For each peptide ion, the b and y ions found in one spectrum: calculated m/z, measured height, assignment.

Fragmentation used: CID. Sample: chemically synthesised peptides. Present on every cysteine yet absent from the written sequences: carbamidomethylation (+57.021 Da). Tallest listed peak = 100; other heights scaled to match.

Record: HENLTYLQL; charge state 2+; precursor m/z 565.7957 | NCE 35
	260.160 14 <y2>
	373.245 12 <y3>
	379.677 7 <b6++>
	436.219 100 <b7++>
	494.236 8 <b4>
	500.248 48 <b8++>
	536.308 9 <y4>
	595.283 17 <b5>
	637.356 4 <y5>
	758.347 51 <b6>
	871.431 35 <b7>
	999.489 11 <b8>

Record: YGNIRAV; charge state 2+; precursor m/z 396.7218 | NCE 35
	118.086 3 <y1>
	189.123 9 <y2>
	221.092 52 <b2>
	286.679 7 <y5++>
	302.664 4 <b5++>
	335.135 30 <b3>
	338.182 8 <b6++>
	345.224 55 <y3>
	448.219 11 <b4>
	458.309 49 <y4>
	572.352 100 <y5>
	604.320 17 <b5>
	629.373 66 <y6>
	675.357 17 <b6>

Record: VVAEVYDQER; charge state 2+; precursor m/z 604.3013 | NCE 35
	199.144 15 <b2>
	270.181 9 <b3>
	304.162 7 <y2>
	399.224 31 <b4>
	405.193 1 <y6++>
	432.220 8 <y3>
	498.292 40 <b5>
	505.233 24 <y8++>
	547.247 28 <y4>
	554.767 5 <y9++>
	661.356 16 <b6>
	710.310 100 <y5>
	776.383 6 <b7>
	809.379 44 <y6>
	904.441 5 <b8>
	938.421 24 <y7>
	1009.458 85 <y8>
	1033.484 7 <b9>

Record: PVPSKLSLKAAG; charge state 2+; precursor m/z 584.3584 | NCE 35
	197.128 8 <b2>
	346.208 2 <y4>
	394.255 1 <y8++>
	437.771 2 <y9++>
	459.293 2 <y5>
	475.805 2 <b9++>
	486.298 100 <y10++>
	509.308 4 <b5>
	511.324 6 <b10++>
	535.832 4 <y11++>
	546.325 11 <y6>
	622.392 1 <b6>
	659.409 5 <y7>
	787.504 1 <y8>
	822.508 2 <b8>
	874.536 1 <y9>
	950.603 1 <b9>
	971.588 50 <y10>

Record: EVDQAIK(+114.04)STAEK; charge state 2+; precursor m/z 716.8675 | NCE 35
	276.155 5 <y2>
	344.145 2 <b3>
	347.193 10 <y3>
	389.209 2 <y6++>
	445.751 1 <y7++>
	448.240 16 <y4>
	449.735 2 <b7++>
	472.204 2 <b4>
	481.269 2 <y8++>
	535.272 79 <y5>
	543.241 12 <b5>
	545.299 9 <y9++>
	602.812 30 <y10++>
	652.346 6 <y11++>
	656.325 15 <b6>
	777.410 100 <y6>
	890.494 56 <y7>
	898.463 16 <b7>
	961.531 38 <y8>
	985.495 4 <b8>
	1086.543 3 <b9>
	1089.590 7 <y9>
	1157.580 3 <b10>
	1204.617 8 <y10>
	1286.622 7 <b11>